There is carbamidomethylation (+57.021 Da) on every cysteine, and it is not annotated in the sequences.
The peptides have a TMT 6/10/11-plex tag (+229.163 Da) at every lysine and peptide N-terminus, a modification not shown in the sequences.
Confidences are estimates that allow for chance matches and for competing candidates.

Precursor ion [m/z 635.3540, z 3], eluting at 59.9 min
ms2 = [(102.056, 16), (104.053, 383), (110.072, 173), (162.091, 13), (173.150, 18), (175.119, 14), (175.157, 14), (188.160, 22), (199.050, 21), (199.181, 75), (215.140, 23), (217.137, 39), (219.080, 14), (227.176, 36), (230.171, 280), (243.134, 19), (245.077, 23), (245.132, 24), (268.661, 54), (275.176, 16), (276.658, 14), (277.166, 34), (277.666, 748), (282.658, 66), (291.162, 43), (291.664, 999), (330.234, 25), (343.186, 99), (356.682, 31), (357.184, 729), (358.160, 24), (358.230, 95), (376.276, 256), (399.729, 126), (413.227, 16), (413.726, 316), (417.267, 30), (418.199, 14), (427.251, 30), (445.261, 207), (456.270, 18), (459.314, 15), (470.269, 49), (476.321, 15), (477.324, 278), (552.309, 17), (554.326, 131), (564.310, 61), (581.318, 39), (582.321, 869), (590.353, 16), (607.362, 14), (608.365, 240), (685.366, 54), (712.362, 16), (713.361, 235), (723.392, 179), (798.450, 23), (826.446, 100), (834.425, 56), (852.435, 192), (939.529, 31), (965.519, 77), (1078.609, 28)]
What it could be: {"QSHMLLIEDMTK": "99%"}
Modifications: only the fixed ones
Monoisotopic mass: 1903.0313 Da
Matched intensity: 82%
Organism: Mus musculus
Ions assigned: 376.276 y1; 477.324 y2; 608.365 y3; 723.392 y4; 852.435 y5; 965.519 y6; 1078.609 y7; 358.230 b1; 445.261 b2; 582.321 b3; 291.664 b3 2+; 713.361 b4; 357.184 b4 2+; 826.446 b5; 413.726 b5 2+; 939.529 b6; 470.269 b6 2+; 459.314 y2-H2O; 590.353 y3-H2O; 834.425 y5-H2O; 427.251 b2-H2O; 564.310 b3-H2O; 282.658 b3-H2O 2+; 330.234 a1; 417.267 a2; 554.326 a3; 685.366 a4; 798.450 a5; 199.181 int. LL-CO; 215.140 int. IE-CO; 217.137 int. ML-CO; 227.176 int. LL; 243.134 int. IE; 245.077 int. ED; 245.132 int. ML; 358.160 int. IED; 102.056 E immonium; 104.053 M immonium; 110.072 H immonium; 230.171 whole tag

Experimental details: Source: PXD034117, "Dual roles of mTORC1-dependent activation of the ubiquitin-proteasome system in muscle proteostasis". The sample originates from Mus musculus. Conditions of this sample: material: skeletal muscle. Proteolytic enzyme: trypsin. For these measurements the instrument was Q Exactive HF.